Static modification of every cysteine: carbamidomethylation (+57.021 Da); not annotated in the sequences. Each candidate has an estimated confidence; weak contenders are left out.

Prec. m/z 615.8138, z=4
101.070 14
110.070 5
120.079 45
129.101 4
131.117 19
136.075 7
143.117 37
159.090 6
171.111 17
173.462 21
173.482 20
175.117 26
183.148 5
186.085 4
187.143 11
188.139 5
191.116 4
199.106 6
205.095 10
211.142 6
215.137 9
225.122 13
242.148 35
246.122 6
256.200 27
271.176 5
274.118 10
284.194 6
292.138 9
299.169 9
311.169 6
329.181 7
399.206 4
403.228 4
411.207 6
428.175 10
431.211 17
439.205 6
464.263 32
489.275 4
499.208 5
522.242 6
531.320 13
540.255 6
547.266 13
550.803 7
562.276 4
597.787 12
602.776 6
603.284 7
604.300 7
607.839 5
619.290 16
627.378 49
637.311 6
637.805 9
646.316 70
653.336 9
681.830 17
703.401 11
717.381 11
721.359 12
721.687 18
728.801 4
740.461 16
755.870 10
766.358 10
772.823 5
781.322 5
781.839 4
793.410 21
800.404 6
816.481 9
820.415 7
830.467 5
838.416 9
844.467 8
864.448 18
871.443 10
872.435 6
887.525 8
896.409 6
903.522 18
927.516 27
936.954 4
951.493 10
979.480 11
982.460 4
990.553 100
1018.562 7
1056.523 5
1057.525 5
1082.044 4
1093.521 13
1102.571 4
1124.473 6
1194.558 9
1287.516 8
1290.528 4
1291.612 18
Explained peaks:
175.12,y1
403.23,y3
531.32,y4
793.41,y6
864.45,y7
979.48,y8
1093.52,y9
547.27,y9^2+
1194.56,y10
597.79,y10^2+
1291.61,y11
646.32,y11^2+
431.21,y11^3+
681.83,y12^2+
721.36,y19^3+
171.11,b2
299.17,b3
838.42,b8
951.49,b9
637.31,y11-H2O^2+
637.81,y11-NH3^2+
820.42,b8-H2O
143.12,a2
271.18,a3
292.14,PGH internal
428.18,PTND internal
439.21,PGHF internal
499.21,PTNDA internal
540.26,PGHFT internal
653.34,PGHFTL internal
101.07,imm. Q
110.07,imm. H
120.08,imm. F
721.69,y19^3+ isotope
Candidate: LGQPGHFTLFAPTNDAFDKLDR
Match probability: 0.99
PTMs: none; Calculated mass: 2459.2234 Da; Error: +1.1 ppm; Matched intensity: 41%; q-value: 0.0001; Observed mass: 2459.226 Da; Order taken from the database: L1-G2, P4-T8, F17-D18, L20-D21
Probable second peptide in the scan: FGVPLIDGGTVR, charge 2, m/z 615.84; its peaks: b2 205.10, y5 489.28, y6 604.30, b6 627.38, y7 717.38, y8 830.47, y9 927.52

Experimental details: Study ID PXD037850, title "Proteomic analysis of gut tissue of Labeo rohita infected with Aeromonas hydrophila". Sample source (organism): Labeo rohita. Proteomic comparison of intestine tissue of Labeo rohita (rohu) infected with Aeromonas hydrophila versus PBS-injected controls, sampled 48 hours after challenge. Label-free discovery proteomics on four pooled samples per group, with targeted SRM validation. The sample: material: intestine tissue; treatment: vehicle (PBS injection); time: 48 hours post infection. Protein digestion was performed with trypsin. Instrument = Orbitrap Fusion; fragmentation = HCD.